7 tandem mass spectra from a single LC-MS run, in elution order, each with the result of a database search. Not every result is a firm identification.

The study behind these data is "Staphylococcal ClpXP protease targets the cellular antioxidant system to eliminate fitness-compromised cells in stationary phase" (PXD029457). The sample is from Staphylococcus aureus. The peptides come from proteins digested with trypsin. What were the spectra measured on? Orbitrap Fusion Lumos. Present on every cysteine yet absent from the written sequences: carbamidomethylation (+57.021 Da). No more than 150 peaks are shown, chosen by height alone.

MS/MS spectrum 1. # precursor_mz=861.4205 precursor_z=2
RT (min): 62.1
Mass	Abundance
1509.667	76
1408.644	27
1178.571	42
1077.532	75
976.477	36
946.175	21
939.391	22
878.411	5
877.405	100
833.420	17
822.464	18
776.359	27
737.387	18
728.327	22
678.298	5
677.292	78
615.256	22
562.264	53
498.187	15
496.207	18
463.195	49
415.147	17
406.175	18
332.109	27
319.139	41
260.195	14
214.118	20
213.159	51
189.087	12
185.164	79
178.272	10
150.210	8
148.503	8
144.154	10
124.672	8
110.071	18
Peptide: VLTDDTTVTVDVGSHY (confidence 0.90)
Mass error: +6.3 ppm
Annotated peaks: 110.07 imm H | 185.16 a_2 | 213.16 b_2 | 319.14 y_2 | 332.11 internal TDD | 406.18 y_3 | 463.20 y_4 | 562.26 y_5 | 677.29 y_6 | 678.30 y_6 isotope | 776.36 y_7 | 877.41 y_8 | 878.41 y_8 isotope | 976.48 y_9 | 1077.53 y_10 | 1178.57 y_11 | 1408.64 y_13 | 1509.67 y_14

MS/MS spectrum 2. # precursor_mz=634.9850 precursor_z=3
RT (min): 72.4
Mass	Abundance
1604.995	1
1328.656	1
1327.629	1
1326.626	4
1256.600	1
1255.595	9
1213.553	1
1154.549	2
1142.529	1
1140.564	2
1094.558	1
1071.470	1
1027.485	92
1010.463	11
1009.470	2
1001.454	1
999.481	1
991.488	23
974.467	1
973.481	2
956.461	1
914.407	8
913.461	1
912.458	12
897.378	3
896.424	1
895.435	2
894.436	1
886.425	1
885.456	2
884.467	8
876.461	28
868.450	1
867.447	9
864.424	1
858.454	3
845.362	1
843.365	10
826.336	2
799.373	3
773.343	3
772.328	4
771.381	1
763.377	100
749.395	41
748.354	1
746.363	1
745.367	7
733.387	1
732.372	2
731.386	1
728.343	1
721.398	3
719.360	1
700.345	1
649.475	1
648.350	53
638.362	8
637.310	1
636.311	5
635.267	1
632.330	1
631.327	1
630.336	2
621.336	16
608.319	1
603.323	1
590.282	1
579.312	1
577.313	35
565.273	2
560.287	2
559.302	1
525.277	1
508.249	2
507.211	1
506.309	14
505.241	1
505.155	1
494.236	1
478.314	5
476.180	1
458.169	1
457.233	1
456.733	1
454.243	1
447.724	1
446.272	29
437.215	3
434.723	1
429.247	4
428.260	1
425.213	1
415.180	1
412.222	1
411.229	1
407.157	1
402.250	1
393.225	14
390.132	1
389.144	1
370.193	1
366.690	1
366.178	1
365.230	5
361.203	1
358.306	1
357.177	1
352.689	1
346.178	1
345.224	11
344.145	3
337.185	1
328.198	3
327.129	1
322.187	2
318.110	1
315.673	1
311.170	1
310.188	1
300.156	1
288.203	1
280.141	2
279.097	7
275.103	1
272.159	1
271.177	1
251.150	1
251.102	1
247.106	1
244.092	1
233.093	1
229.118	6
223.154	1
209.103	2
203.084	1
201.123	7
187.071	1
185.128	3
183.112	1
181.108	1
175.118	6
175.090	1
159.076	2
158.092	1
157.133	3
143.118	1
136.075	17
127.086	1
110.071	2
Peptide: LAAHIDQYDIDAMTGIR (confidence 0.99)
Mass error: +1.4 ppm
Annotated peaks: 110.07 imm H | 136.08 imm Y | 157.13 a_2 | 158.09 y_1-NH3 | 159.08 internal TG | 175.09 internal AM-CO | 175.12 y_1 | 181.11 internal AH-CO | 185.13 b_2 | 187.07 internal DA | 201.12 internal ID-CO | 203.08 internal AM | 209.10 internal AH | 223.15 internal HI-CO | 229.12 internal ID | 233.09 internal MT | 244.09 internal DQ | 251.10 internal YD-CO | 251.15 internal HI | 271.18 y_2-NH3 | 272.16 internal TGI | 279.10 internal YD | 280.14 internal AAH | 288.20 y_2 | 300.16 internal IDA | 311.17 b_6²⁺ | 315.67 y_6-H2O²⁺ | 318.11 internal DAM | 322.19 internal AHI | 328.20 y_3-NH3 | 344.15 internal DID | 345.22 y_3 | 357.18 internal IDQ | 365.23 a_4 | 366.18 internal HID | 366.69 b_7-NH3²⁺ | 393.23 b_4 | 407.16 internal DQY | 415.18 internal DIDA | 428.26 y_4-H2O | 429.25 y_4-NH3 | 437.22 internal AHID | 446.27 y_4 | 447.72 b_8-H2O²⁺ | 456.73 b_8²⁺ | 478.31 a_5 | 494.24 internal HIDQ | 505.24 b_9-H2O²⁺ | 506.31 b_5 | 507.21 internal YDID | 559.30 y_5-H2O | 560.29 y_5-NH3 | 577.31 y_5 | 603.32 b_6-H2O | 621.34 b_6 | 630.34 y_6-H2O | 631.33 y_6-NH3 | 632.33 y_6-NH3 isotope | 648.35 y_6 | 721.40 a_7 | 731.39 b_7-H2O | 732.37 b_7-NH3 | 745.37 y_7-H2O | 749.40 b_7 | 763.38 y_7 | 799.37 b_15-H2O²⁺ | 858.45 y_8-H2O | 876.46 y_8 | 884.47 a_8 | 886.43 y_16-H2O²⁺ | 895.44 y_16²⁺ | 912.46 b_8 | 913.46 b_8 isotope | 973.48 y_9-H2O | 974.47 y_9-NH3 | 991.49 y_9 | 1009.47 b_9-H2O | 1010.46 b_9-NH3 | 1027.49 b_9 | 1140.56 b_10 | 1154.55 y_10 | 1255.60 b_11 | 1256.60 b_11 isotope | 1326.63 b_12 | 1327.63 b_12 isotope

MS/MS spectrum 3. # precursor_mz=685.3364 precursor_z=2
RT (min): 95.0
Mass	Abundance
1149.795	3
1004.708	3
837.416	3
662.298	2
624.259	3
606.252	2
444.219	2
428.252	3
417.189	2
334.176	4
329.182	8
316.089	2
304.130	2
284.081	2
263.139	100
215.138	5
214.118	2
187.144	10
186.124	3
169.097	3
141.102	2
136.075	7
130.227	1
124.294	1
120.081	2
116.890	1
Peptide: TINVGTEGTYAPF (confidence 0.80)
Annotated peaks: 120.08 imm F | 136.08 imm Y | 141.10 internal AP-CO | 169.10 internal AP | 186.12 internal NV-CO | 187.14 a_2 | 214.12 internal NV | 215.14 b_2 | 263.14 y_2 | 329.18 b_3 | 334.18 y_3 | 428.25 b_4

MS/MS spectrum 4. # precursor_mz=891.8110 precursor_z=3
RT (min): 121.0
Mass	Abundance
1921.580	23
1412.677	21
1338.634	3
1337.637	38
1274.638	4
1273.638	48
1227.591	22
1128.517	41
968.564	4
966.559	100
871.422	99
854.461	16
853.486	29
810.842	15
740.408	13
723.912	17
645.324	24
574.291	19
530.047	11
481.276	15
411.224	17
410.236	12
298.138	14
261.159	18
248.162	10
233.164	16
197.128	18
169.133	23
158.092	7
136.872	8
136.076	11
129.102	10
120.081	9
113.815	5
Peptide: LGLGNIDK(+42.01)LPVVNAVEQPEAYYTK (confidence 0.35)
Annotated peaks: 129.10 y_1-H2O | 136.08 imm Y | 169.13 internal PV-CO | 197.13 internal PV | 248.16 y_2 | 298.14 internal PEA | 411.22 y_3 | 481.28 internal PVVNA | 574.29 y_4 | 645.32 y_5 | 723.91 b_14²⁺ | 853.49 b_8 | 871.42 y_7 | 966.56 b_9 | 1128.52 y_9 | 1227.59 y_10 | 1412.68 y_12

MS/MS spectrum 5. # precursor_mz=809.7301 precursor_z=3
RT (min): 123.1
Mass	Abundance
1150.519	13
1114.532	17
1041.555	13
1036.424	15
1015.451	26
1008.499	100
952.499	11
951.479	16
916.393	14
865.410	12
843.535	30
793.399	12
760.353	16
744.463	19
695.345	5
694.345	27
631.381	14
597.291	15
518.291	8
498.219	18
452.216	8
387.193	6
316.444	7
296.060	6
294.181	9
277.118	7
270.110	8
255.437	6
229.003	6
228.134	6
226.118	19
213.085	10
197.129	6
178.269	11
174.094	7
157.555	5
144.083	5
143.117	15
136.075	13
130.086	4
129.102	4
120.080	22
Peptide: AVPDGIDVYFENVGGTVGDEVFK (confidence 0.90)
Mass error: +1.8 ppm
Annotated peaks: 120.08 imm F | 129.10 y_1-H2O | 130.09 y_1-NH3 | 136.08 imm Y | 143.12 a_2 | 197.13 y_3²⁺ | 270.11 internal PDG | 294.18 y_2 | 498.22 internal PDGID | 597.29 internal PDGIDV | 694.35 y_6 | 695.35 y_6 isotope | 951.48 y_9 | 1008.50 y_10

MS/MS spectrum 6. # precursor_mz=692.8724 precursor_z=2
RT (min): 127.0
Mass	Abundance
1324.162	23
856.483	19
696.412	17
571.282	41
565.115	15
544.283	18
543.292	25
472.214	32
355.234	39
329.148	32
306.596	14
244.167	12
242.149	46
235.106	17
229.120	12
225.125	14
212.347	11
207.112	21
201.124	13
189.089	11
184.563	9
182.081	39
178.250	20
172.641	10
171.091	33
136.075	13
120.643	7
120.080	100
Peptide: IQLLGTTELSFY (confidence 0.90)
Mass error: +1.2 ppm
Annotated peaks: 120.08 imm F | 136.08 imm Y | 182.08 y_1 | 201.12 internal LS | 207.11 internal SF-CO | 225.13 b_2-NH3 | 235.11 internal SF | 242.15 b_2 | 329.15 y_2 | 355.23 b_3 | 856.48 b_8

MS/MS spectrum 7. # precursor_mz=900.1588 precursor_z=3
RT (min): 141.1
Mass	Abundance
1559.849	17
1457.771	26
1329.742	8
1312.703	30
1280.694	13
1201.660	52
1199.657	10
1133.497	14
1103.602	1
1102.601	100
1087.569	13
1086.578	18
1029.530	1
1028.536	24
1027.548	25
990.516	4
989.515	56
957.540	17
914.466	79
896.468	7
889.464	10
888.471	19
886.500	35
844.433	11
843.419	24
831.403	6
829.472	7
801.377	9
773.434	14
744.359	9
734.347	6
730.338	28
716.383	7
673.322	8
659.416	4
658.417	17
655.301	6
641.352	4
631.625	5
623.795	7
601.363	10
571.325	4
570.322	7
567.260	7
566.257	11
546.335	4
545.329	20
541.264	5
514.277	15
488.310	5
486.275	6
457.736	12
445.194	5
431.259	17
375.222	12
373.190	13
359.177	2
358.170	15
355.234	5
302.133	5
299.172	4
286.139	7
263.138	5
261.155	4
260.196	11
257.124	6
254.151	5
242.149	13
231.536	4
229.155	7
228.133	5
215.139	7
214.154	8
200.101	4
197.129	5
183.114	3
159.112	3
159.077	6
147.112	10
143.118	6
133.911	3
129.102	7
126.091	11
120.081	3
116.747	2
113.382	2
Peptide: K(+42.01)AMLEDLAILTGAQVITDDLGLDLK (confidence 0.90)
Mass error: +1.3 ppm
Annotated peaks: 126.09 imm K(ac)-NH3 | 129.10 y_1-H2O | 143.12 a_1 | 147.11 y_1 | 159.08 internal TG | 197.13 internal LT-H2O | 200.10 internal AQ | 214.15 a_2 | 215.14 internal LT | 228.13 internal QV | 242.15 b_2 | 257.12 internal GAQ | 260.20 y_2 | 286.14 internal DLG | 299.17 internal AQV | 358.17 internal TGAQ | 359.18 internal TGAQ isotope | 373.19 b_3 | 375.22 y_3 | 445.19 internal ITDD | 457.74 b_8²⁺ | 486.28 b_4 | 488.31 y_4 | 514.28 b_9²⁺ | 545.33 y_5 | 546.34 y_5 isotope | 658.42 y_6 | 659.42 y_6 isotope | 730.34 b_6 | 773.43 y_7 | 843.42 b_7 | 888.47 y_8 | 896.47 b_8-H2O | 914.47 b_8 | 989.52 y_9 | 990.52 y_9 isotope | 1027.55 b_9 | 1102.60 y_10 | 1103.60 y_10 isotope | 1201.66 y_11 | 1280.69 b_12-H2O | 1312.70 y_12-NH3 | 1329.74 y_12 | 1457.77 y_14